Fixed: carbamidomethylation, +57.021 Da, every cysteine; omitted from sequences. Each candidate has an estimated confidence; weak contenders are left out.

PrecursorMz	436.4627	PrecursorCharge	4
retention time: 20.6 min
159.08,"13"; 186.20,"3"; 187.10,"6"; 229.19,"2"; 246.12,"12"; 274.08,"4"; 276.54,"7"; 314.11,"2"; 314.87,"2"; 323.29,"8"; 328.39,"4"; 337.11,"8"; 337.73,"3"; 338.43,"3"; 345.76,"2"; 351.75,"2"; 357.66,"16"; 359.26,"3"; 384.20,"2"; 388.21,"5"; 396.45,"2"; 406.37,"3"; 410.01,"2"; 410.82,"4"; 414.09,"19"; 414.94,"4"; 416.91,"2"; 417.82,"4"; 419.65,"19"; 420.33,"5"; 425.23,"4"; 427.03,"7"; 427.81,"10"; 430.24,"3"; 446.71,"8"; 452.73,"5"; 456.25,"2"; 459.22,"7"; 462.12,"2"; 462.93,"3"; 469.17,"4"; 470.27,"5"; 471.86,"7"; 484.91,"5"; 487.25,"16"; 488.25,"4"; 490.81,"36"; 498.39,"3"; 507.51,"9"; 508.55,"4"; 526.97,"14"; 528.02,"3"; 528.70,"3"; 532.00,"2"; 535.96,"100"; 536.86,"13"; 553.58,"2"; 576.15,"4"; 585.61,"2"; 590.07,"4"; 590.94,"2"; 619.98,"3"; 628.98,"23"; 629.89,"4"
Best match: CINVWGADHHGHIAR
How sure: 99%
Mass error: -0.1 ppm | Intensity explained: 56% | Protein: Arginine--tRNA ligase (argS, A0ABT5USR9) | Position in protein: 345-359 | Neutral mass: 1741.822 Da
Ion assignments: {"imm W": 159.08, "y2 or a2": 246.12, "b2": 274.08, "y10^3": 357.66, "y3": 359.26, "b3": 388.21, "y11^3": 419.65, "b4": 487.25, "b4 13C": 488.25, "y13^3": 490.81, "y9^2": 507.51, "y10-18^2 or b9^2": 526.97, "y10^2": 535.96, "y11^2": 628.98}

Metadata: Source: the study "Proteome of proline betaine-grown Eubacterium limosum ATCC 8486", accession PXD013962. Derived from Eubacterium limosum. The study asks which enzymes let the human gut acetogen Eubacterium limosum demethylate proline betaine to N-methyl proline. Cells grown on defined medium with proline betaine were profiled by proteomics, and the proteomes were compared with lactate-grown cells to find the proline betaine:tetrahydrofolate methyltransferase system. Sample details: strain: ATCC 8486; material: cells; medium: defined medium with 50 mM proline betaine; treatment: growth substrate proline betaine. Enzyme: trypsin. For these measurements the instrument was Orbitrap Fusion. MS2 resolution: low (0.5 m/z tolerance).